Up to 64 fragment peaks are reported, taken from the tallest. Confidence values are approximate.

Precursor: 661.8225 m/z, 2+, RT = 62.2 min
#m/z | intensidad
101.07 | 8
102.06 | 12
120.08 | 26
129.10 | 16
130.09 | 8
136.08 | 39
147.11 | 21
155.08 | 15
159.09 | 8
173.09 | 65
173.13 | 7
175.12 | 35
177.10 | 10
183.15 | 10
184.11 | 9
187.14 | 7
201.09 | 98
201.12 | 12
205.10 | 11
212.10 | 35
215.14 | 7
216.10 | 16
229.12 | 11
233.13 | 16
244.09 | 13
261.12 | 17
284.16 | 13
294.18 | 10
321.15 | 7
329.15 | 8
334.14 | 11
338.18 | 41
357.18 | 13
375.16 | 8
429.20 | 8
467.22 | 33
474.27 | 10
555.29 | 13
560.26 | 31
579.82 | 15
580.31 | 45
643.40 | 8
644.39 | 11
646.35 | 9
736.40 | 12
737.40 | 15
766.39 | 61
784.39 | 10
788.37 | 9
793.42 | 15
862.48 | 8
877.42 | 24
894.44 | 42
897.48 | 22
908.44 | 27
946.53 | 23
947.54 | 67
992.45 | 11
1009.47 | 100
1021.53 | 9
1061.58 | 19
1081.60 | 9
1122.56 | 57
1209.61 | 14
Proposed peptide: AEIDQWLEYR
Confidence: high, 99%
Mods: none; Elemental formula: C60H87N15O19; Precursor error: +0.1 ppm; Backbone bonds with an ion: 8 of 9; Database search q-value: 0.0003; Protein: Eukaryotic translation elongation factor 1 epsilon-1-like isoform X1 (LOC116290341, A0A6P8H9U1); Order not shown by the fragments: A1-E2
Identified fragments: y(7) (1009.47); b(2) (201.09); a(2) (173.09); y(5) (766.39); y(8) (1122.56); y(4) (580.31); y(6) (894.44); y(2) (338.18); Imm-Y (136.08); y(1) (175.12); y(3) (467.22); y(6)-NH3 (877.42); internal DQ-CO (216.10); internal DQ (244.09); internal IDQ (357.18); Imm-E (102.06); internal ID-CO (201.12); y(7)-NH3 (992.45); internal ID (229.12); Imm-W (159.09); b(4) (429.20); Imm-Q (101.07); y(2)-NH3 (321.15)

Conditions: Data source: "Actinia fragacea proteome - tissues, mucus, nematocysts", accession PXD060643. The material is from Actinia fragacea. Conditions of this sample: material: nematocysts; extract: SDT buffer protein extract, trypsin digest. Proteolysis: trypsin. Analysis was carried out on Q Exactive HF.